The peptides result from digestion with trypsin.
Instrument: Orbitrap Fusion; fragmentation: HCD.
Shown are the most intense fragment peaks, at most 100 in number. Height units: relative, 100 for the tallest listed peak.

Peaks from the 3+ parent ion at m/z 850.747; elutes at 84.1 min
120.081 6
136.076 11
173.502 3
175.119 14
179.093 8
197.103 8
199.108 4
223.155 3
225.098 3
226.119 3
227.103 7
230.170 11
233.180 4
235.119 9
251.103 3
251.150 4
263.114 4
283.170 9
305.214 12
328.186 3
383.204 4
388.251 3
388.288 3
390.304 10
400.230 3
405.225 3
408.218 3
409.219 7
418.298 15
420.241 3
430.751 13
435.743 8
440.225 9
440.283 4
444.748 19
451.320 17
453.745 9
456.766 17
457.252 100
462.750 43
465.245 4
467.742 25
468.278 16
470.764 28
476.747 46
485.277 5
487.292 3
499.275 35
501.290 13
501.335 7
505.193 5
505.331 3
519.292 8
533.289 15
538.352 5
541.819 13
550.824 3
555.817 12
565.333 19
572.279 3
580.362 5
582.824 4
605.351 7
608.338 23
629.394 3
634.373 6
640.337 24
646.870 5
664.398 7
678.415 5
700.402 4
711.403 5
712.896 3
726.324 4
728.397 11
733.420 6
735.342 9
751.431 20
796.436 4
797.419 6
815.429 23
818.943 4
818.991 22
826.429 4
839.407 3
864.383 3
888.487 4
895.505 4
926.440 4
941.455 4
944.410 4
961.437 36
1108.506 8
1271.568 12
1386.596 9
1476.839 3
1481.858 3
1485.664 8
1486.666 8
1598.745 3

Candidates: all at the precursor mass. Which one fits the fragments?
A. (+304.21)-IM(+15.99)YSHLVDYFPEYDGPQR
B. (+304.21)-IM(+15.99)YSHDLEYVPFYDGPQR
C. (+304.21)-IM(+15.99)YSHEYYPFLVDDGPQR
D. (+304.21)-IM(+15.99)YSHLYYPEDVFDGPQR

A, namely (+304.21)-IM(+15.99)YSHLVDYFPEYDGPQR.

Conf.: secure, 99%
Peak annotations: y1 175.119; y3 400.230; y4 457.252; y5 572.279; y6 735.342; y7 864.383; y8 961.437; y9 1108.506; y10 1271.568; y11 1386.596; y12 1485.664; y13 1598.745; b1 418.298; b2 565.333; b3 728.397; b4 815.429; b5(2+) 476.747; b6(2+) 533.289; b7(2+) 582.824; b8(2+) 640.337; y3-NH3 383.204; y4-NH3 440.225; y8-NH3 944.410; b2-CH4SO 501.335; b3-CH4SO 664.398; b4-CH4SO 751.431; b4-H2O 797.419; b5-CH4SO 888.487; b5-H2O(2+) 467.742; a1 390.304; a3 700.402; int(SH-CO) 197.103; int(PE-CO) 199.108; int(HL-CO) 223.155; int(SH) 225.098; int(PQ) 226.119; int(PE) 227.103; int(YS) 251.103; int(HL) 251.150; int(LVD) 328.186; int(HLVD) 465.245; int(PEYD) 505.193; imm. F 120.081; imm. Y 136.076; cleaved tag 305.214; y12 13C 1486.666